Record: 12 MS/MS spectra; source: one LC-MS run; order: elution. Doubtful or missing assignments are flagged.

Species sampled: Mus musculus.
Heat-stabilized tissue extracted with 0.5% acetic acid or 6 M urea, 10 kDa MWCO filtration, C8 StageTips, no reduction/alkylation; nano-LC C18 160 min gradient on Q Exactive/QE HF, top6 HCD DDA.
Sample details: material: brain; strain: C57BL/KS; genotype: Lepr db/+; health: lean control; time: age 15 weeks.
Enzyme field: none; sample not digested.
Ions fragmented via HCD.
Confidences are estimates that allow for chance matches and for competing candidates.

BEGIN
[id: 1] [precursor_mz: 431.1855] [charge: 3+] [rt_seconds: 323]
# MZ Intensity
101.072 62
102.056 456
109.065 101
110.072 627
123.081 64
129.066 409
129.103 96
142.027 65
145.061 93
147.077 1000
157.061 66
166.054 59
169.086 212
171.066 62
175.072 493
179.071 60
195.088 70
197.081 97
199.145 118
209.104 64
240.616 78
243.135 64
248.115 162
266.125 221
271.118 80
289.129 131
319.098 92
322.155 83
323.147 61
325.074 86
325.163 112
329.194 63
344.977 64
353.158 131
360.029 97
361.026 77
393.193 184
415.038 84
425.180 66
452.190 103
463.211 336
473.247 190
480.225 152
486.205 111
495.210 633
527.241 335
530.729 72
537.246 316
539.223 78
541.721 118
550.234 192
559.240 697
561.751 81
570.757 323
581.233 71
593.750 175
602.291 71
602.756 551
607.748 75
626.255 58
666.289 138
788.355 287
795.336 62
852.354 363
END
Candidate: SSGAHGEEGSARM[Oxidation] (99%)
Mass error: +6.8 ppm
Stretches of unproven order: none
Assignments:
m/z 101.072: int GA-CO
m/z 102.056: imm(E)
m/z 110.072: imm(H)
m/z 129.066: int GA
m/z 145.061: int SG
m/z 147.077: a2+
m/z 157.061: b2-H2O+
m/z 166.054: y1+
m/z 175.072: b2+
m/z 195.088: int HG
m/z 209.104: int AH
m/z 240.616: y4++
m/z 266.125: int GAH
m/z 322.155: y2+
m/z 323.147: int GAHG
m/z 329.194: y3-CH4SO+
m/z 353.158: int SGAH
m/z 393.193: y3+
m/z 425.180: precursor-H2O+++
m/z 463.211: y9-CH4SO++
m/z 473.247: y5-CH4SO+
m/z 480.225: y4+
m/z 486.205: y9-H2O++
m/z 495.210: y9++
m/z 527.241: y11-CH4SO++
m/z 530.729: y10++
m/z 537.246: y5+
m/z 550.234: y11-H2O++
m/z 559.240: y11++
m/z 570.757: y12-CH4SO++
m/z 593.750: y12-H2O++
m/z 602.291: y6-CH4SO+
m/z 602.756: y12++
m/z 626.255: b7+
m/z 666.289: y6+
m/z 788.355: y8-CH4SO+
m/z 795.336: y7+
m/z 852.354: y8+

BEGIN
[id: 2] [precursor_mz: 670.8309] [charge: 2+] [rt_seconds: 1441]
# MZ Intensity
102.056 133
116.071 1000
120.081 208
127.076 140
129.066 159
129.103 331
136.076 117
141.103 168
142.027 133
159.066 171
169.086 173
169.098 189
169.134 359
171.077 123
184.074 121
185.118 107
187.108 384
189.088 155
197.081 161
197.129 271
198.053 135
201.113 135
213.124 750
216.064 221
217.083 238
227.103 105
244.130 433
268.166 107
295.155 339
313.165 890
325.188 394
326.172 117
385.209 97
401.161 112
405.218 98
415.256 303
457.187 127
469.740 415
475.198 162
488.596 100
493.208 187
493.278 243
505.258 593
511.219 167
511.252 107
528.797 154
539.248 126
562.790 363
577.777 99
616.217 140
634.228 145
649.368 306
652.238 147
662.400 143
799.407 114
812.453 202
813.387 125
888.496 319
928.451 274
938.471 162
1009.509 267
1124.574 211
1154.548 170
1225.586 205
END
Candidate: TDPVEQRAQEAP (90%)
Mass error: +7.8 ppm
Stretches of unproven order: T1-D2, P3-V4, Q6-E10
Assignments:
m/z 102.056: imm(E)
m/z 116.071: y1+
m/z 169.098: y2-H2O+
m/z 187.108: y2+
m/z 189.088: a2+
m/z 217.083: b2+
m/z 326.172: int PVE
m/z 505.258: y9-H2O++
m/z 562.790: y10++
m/z 577.777: b10++
m/z 799.407: y7+
m/z 928.451: y8+
m/z 1009.509: y9-H2O+
m/z 1124.574: y10+
m/z 1154.548: b10+
m/z 1225.586: b11+

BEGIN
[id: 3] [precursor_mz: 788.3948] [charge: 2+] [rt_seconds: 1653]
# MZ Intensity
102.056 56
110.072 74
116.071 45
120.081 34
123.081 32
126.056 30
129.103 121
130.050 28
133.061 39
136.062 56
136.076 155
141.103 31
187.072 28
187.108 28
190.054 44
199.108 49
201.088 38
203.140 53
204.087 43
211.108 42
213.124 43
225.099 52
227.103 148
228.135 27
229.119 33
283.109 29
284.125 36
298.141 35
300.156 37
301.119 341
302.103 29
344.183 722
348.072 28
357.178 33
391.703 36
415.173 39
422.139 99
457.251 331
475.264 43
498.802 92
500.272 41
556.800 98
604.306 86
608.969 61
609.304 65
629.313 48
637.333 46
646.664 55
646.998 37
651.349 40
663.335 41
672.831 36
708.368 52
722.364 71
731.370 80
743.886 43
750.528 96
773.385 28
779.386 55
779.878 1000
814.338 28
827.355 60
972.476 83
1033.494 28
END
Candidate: [Acetyl]-SVSARSAAAEERSVN (99%)
Mass error: +6.5 ppm
Stretches of unproven order: S3-R5, S6-E10
Assignments:
m/z 102.056: a1+
m/z 130.050: b1+
m/z 133.061: y1+
m/z 211.108: b2-H2O+
m/z 229.119: b2+
m/z 298.141: b3-H2O+
m/z 457.251: y4-H2O+
m/z 475.264: y4+
m/z 604.306: y5+
m/z 629.313: b12++
m/z 672.831: b13++
m/z 722.364: b14++
m/z 779.386: precursor-H2O++
m/z 779.878: precursor-NH3++
m/z 972.476: b10+
m/z 1033.494: y10+

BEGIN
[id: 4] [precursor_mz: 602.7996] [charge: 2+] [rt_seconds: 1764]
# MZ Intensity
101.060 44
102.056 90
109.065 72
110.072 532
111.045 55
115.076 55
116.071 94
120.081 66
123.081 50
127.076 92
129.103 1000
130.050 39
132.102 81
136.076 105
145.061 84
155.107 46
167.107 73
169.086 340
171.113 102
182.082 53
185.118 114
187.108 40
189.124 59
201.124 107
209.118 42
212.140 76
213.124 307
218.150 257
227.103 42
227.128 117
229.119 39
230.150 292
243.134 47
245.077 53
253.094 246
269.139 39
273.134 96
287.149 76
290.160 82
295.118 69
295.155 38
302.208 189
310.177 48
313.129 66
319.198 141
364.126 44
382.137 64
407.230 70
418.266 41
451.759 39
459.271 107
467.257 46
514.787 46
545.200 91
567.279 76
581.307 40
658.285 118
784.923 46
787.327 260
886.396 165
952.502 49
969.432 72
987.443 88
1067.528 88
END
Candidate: HDEYLEVTKA (99%)
Mass error: +6.2 ppm
Stretches of unproven order: K9-A10
Assignments:
m/z 102.056: imm(E)
m/z 110.072: imm(H)
m/z 136.076: imm(Y)
m/z 201.124: y2-NH3+
m/z 218.150: y2+
m/z 253.094: b2+
m/z 319.198: y3+
m/z 364.126: b3-H2O+
m/z 382.137: b3+
m/z 418.266: y4+
m/z 545.200: b4+
m/z 658.285: b5+
m/z 787.327: b6+
m/z 886.396: b7+
m/z 952.502: y8+
m/z 969.432: b8-H2O+
m/z 987.443: b8+
m/z 1067.528: y9+

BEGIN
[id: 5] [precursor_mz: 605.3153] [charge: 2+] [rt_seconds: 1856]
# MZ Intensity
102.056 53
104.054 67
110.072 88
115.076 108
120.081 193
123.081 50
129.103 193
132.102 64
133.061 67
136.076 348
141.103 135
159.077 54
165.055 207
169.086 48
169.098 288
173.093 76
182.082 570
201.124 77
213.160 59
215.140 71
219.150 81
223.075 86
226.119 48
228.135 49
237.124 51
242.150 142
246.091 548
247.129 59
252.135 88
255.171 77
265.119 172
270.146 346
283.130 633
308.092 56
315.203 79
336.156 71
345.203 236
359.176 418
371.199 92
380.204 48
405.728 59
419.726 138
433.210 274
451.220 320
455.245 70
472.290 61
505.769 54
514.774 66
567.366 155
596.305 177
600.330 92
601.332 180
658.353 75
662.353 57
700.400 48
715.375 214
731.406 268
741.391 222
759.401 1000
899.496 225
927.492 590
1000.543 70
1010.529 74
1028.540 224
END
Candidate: RTTLEGTPATY (99%)
Mass error: +10.2 ppm
Stretches of unproven order: R1-L4, P8-A9
Assignments:
m/z 102.056: imm(E)
m/z 136.076: imm(Y)
m/z 141.103: int PA-CO
m/z 159.077: int GT
m/z 169.098: int PA
m/z 173.093: int AT
m/z 182.082: y1+
m/z 215.140: int TL
m/z 252.135: int TPA-H2O
m/z 265.119: y2-H2O+
m/z 270.146: int TPA
m/z 283.130: y2+
m/z 336.156: y3-H2O+
m/z 371.199: b7-H2O++
m/z 380.204: b7++
m/z 419.726: b8-H2O++
m/z 433.210: y4-H2O+
m/z 451.220: y4+
m/z 455.245: b9-H2O++
m/z 472.290: b4+
m/z 505.769: b10-H2O++
m/z 514.774: b10++
m/z 596.305: precursor-H2O++
m/z 601.332: b5+
m/z 658.353: b6+
m/z 731.406: a7+
m/z 741.391: b7-H2O+
m/z 759.401: b7+
m/z 899.496: a9+
m/z 927.492: b9+
m/z 1000.543: a10+
m/z 1010.529: b10-H2O+
m/z 1028.540: b10+

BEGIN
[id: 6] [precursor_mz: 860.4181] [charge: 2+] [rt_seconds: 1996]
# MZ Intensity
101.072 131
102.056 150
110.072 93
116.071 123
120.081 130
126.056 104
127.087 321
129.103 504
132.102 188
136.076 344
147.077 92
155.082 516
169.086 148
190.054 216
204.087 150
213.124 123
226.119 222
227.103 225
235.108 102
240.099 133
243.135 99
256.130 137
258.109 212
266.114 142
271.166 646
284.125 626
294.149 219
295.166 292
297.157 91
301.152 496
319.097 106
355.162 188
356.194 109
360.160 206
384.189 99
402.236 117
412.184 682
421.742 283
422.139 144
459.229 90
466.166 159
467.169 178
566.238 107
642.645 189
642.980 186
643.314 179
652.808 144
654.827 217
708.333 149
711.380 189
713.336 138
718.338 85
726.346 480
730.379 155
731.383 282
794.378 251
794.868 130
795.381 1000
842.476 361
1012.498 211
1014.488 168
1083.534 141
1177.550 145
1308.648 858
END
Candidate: GPEQPQAGSSASKEAYI (90%)
Mass error: +6.1 ppm
Stretches of unproven order: G1-P2, P5-Q6, G8-A15
Assignments:
m/z 101.072: imm(Q)
m/z 102.056: imm(E)
m/z 127.087: a2+
m/z 132.102: y1+
m/z 136.076: imm(Y)
m/z 155.082: b2+
m/z 256.130: a3+
m/z 266.114: b3-H2O+
m/z 284.125: b3+
m/z 295.166: y2+
m/z 297.157: int PQA
m/z 355.162: int PEQ
m/z 384.189: a4+
m/z 412.184: b4+
m/z 654.827: y13++
m/z 708.333: b7+
m/z 713.336: b15++
m/z 794.868: b16++
m/z 1012.498: y10+
m/z 1083.534: y11+
m/z 1308.648: y13+

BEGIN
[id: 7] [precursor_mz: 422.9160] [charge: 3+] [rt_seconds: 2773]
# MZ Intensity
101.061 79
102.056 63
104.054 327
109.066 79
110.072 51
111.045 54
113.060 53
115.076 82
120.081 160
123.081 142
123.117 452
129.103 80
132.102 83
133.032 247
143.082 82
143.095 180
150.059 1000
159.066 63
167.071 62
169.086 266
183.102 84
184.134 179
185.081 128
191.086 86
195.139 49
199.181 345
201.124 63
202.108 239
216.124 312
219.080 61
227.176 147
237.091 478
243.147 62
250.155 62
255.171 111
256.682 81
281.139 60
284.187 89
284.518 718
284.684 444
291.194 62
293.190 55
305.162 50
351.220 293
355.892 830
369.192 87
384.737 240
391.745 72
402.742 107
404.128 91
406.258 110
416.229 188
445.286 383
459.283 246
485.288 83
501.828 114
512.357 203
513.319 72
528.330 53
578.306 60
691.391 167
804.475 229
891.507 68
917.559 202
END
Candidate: ILKHTGPGILSM (75%); else ILKHTGPGLLSM (15%)
The I/L forms fit the peaks equally well.
Assignments for the leading candidate:
m/z 104.054: imm(M)
m/z 110.072: imm(H)
m/z 150.059: y1+
m/z 199.181: a2+
m/z 219.080: y2-H2O+
m/z 227.176: b2+
m/z 237.091: y2+
m/z 402.742: b8++
m/z 459.283: b9++
m/z 804.475: b8+
m/z 917.559: b9+

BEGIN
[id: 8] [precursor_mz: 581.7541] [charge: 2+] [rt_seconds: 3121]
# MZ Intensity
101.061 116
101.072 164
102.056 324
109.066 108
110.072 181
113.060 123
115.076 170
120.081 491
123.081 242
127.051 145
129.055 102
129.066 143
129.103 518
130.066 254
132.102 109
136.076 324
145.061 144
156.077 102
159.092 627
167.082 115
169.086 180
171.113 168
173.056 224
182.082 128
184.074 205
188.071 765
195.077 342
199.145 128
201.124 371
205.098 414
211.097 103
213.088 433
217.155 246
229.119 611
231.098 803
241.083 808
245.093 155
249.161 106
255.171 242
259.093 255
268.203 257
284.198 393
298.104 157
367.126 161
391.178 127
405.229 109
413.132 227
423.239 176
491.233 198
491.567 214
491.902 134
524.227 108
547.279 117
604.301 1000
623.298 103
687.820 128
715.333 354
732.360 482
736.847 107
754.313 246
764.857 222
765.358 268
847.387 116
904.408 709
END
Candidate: EEGDQGRWW (99%)
Mass error: +8.3 ppm
Stretches of unproven order: none
Assignments:
m/z 101.072: imm(Q)
m/z 102.056: a1+
m/z 159.092: imm(W)
m/z 205.098: y1+
m/z 231.098: a2+
m/z 241.083: b2-H2O+
m/z 259.093: b2+
m/z 298.104: b3-H2O+
m/z 391.178: y2+
m/z 413.132: b4-H2O+
m/z 547.279: y3+
m/z 604.301: y4+
m/z 715.333: y5-NH3+
m/z 732.360: y5+
m/z 754.313: b7-H2O+
m/z 847.387: y6+
m/z 904.408: y7+

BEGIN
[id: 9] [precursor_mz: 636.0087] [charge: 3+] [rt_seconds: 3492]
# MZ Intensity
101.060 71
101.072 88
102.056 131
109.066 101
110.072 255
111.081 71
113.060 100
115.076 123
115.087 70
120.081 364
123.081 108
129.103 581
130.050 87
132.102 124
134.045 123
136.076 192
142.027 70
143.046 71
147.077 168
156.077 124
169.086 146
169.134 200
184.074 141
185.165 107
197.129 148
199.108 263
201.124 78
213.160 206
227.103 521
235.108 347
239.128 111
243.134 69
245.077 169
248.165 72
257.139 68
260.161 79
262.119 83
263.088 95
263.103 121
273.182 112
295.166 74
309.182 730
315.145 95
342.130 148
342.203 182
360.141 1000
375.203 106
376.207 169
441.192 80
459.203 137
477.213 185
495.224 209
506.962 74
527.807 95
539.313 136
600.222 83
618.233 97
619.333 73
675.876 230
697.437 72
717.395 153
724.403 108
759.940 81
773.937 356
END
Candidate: DFEKKYNALKIPVPED (90%)
Mass error: +8.3 ppm
Stretches of unproven order: D1-F2, E3-K10
Assignments:
m/z 102.056: imm(E)
m/z 120.081: imm(F)
m/z 134.045: y1+
m/z 136.076: imm(Y)
m/z 235.108: a2+
m/z 245.077: y2-H2O+
m/z 263.088: y2+
m/z 263.103: b2+
m/z 342.130: y3-H2O+
m/z 360.141: y3+
m/z 619.333: b10++
m/z 675.876: b11++
m/z 724.403: b12++
m/z 773.937: b13++

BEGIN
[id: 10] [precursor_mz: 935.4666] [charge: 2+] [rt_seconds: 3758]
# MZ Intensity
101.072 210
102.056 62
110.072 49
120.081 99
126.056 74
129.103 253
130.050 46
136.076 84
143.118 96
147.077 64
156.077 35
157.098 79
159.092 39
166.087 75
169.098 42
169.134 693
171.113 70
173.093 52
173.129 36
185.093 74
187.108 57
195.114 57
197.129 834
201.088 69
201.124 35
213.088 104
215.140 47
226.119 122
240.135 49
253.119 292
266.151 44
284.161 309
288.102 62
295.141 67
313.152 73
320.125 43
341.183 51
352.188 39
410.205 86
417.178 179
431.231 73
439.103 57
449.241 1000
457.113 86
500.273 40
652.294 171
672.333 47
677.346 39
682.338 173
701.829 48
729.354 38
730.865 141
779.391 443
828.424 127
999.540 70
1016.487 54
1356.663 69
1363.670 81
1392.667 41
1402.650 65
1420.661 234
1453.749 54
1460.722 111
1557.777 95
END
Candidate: SPQPPPPAPARDELPDW (90%)
Mass error: +6.9 ppm
Stretches of unproven order: S1-P2, P6-L14, D16-W17
Assignments:
m/z 101.072: imm(Q)
m/z 102.056: imm(E)
m/z 157.098: a2+
m/z 159.092: imm(W)
m/z 185.093: b2+
m/z 240.135: int APA
m/z 266.151: int PPA
m/z 295.141: b3-H2O+
m/z 313.152: b3+
m/z 320.125: y2+
m/z 410.205: b4+
m/z 417.178: y3+
m/z 682.338: y12++
m/z 730.865: y13++
m/z 779.391: y14++
m/z 1363.670: y12+
m/z 1453.749: b14+
m/z 1460.722: y13+
m/z 1557.777: y14+

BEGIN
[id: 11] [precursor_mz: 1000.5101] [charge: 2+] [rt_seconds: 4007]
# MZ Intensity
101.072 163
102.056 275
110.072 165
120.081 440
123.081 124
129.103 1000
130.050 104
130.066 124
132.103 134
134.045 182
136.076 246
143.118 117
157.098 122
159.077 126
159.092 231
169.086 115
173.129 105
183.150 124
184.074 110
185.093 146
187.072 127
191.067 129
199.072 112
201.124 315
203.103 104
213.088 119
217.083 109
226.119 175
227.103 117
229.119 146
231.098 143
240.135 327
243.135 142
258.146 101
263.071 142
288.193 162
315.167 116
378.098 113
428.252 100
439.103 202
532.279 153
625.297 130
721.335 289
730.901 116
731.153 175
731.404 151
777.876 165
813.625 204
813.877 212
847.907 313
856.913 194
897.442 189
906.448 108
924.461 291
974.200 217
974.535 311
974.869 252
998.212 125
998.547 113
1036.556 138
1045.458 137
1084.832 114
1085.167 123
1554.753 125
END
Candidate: TEKHEWITTEEGIGTVGI (90%)
Mass error: +7.9 ppm
Stretches of unproven order: T1-E2, K3-E5, W6-I7, T8-G12, G14-T15
Assignments:
m/z 102.056: imm(E)
m/z 110.072: imm(H)
m/z 132.103: y1+
m/z 159.092: imm(W)
m/z 203.103: a2+
m/z 213.088: b2-H2O+
m/z 231.098: b2+
m/z 240.135: int GTV-H2O
m/z 258.146: int GTV
m/z 288.193: y3+
m/z 315.167: int GTVG
m/z 428.252: y5-H2O+
m/z 625.297: b5+
m/z 721.335: b12++
m/z 777.876: b13++
m/z 847.907: b15-H2O++
m/z 856.913: b15++
m/z 897.442: b16-H2O++
m/z 906.448: b16++
m/z 924.461: b7+
m/z 1554.753: b13+

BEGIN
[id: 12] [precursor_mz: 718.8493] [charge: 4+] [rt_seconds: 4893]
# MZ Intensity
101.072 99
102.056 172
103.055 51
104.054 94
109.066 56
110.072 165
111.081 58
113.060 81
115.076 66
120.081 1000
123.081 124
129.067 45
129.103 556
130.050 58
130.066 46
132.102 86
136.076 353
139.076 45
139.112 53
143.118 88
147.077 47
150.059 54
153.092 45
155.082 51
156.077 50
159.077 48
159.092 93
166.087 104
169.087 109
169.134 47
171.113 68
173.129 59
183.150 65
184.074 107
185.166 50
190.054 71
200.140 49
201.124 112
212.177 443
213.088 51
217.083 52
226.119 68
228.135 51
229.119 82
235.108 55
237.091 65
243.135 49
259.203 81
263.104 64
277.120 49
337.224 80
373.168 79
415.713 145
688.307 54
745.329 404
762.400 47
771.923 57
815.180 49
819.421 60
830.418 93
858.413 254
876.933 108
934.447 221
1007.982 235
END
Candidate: PFRGDDGIFDDNFIEERKQGLEQF (90%)
Mass error: +7.5 ppm
Stretches of unproven order: P1-D6, F13-Q23
Assignments:
m/z 101.072: imm(Q)
m/z 102.056: imm(E)
m/z 120.081: imm(F)
m/z 166.087: y1+
m/z 277.120: y2-NH3+
m/z 373.168: b7++
m/z 688.307: b6+
m/z 745.329: b7+
m/z 762.400: y12++
m/z 819.421: y13++
m/z 830.418: a8+
m/z 858.413: b8+
m/z 876.933: y14++
m/z 934.447: y15++
m/z 1007.982: y16++